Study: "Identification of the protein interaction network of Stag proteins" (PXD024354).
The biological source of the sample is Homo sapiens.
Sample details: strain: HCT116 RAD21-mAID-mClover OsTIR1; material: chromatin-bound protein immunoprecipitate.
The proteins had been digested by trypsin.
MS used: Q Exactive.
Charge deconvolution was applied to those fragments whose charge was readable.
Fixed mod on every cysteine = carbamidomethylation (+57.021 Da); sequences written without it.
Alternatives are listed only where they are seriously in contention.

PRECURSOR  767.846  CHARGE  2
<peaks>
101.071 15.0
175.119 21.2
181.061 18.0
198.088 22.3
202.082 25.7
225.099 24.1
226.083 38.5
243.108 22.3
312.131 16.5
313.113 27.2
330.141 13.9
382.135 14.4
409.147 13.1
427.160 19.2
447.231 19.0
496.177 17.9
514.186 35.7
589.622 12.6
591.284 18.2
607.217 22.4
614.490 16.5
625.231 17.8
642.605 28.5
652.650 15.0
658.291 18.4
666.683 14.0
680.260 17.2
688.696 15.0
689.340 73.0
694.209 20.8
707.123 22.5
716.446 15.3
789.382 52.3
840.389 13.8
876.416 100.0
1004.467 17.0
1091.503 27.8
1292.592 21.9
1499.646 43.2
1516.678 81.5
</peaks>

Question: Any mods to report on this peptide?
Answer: The answer is no.

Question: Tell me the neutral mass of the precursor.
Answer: A neutral mass of 1533.677 Da follows from (m/z − 1.00728) × 2.

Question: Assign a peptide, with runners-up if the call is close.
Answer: {"QNSNSQSTPGSSGQR": "99%"}

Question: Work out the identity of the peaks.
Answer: {"101.07": "a(1)", "175.12": "y(1)", "202.08": "NS internal", "225.10": "b(2)-H2O", "226.08": "b(2)-NH3", "243.11": "b(2)", "312.13": "b(3)-H2O", "313.11": "b(3)-NH3", "330.14": "b(3)", "427.16": "b(4)-NH3", "447.23": "y(4)", "514.19": "b(5)-NH3", "591.28": "y(6)", "789.38": "y(8)", "876.42": "y(9)", "1004.47": "y(10)", "1091.50": "y(11)", "1292.59": "y(13)"}

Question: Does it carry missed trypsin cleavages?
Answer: No.

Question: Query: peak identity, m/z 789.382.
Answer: The peak at m/z 789.382 comes from y(8), that is, the last 8 residues (TPGSSGQR), charge 1+.

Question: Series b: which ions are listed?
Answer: b2 and b3.

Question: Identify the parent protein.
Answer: Nuclear envelope pore membrane protein POM 121 (POM121, Q96HA1), residues 490 to 504; the same sequence is also encoded elsewhere (other genes: 2).